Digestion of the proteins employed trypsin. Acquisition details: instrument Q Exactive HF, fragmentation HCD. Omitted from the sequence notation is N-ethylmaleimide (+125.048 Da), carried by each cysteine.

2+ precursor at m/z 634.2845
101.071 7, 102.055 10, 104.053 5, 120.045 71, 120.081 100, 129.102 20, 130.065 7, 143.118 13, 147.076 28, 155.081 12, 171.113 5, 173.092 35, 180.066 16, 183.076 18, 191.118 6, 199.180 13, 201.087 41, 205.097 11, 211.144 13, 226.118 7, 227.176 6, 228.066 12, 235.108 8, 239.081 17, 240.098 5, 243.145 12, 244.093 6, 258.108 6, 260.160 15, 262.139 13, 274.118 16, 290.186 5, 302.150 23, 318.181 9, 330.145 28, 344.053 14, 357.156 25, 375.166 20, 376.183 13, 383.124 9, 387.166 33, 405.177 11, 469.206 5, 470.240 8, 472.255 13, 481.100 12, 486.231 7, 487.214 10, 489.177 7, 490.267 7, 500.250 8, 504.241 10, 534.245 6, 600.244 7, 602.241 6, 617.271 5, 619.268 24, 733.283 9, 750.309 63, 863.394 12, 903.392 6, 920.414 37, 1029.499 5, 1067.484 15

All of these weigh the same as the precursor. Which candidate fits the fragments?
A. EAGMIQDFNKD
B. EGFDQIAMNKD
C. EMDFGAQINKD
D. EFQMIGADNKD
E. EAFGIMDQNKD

Final answer: E, EAFGIMDQNKD. Matched b and y fragment ions: 6 for A, 2 for B, 3 for C, 5 for D and 11 for E.

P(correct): 99%
Fragment ions: 101.071 (imm(Q)), 102.055 (a1), 104.053 (imm(M)), 120.081 (imm(F)), 143.118 (int. GI-CO), 171.113 (int. GI), 173.092 (a2), 183.076 (b2-H2O), 201.087 (b2), 205.097 (int. FG), 243.145 (int. NK), 244.093 (int. DQ), 262.139 (y2), 318.181 (int. FGI), 330.145 (b3-H2O), 376.183 (y3), 387.166 (b4-H2O), 405.177 (b4), 486.231 (y4-H2O), 487.214 (y4-NH3), 489.177 (int. MDQN), 500.250 (b5-H2O), 504.241 (y4), 534.245 (y9++), 602.241 (y5-NH3), 619.268 (y5), 733.283 (y6-NH3), 750.309 (y6), 863.394 (y7), 903.392 (y8-NH3), 920.414 (y8), 1067.484 (y9)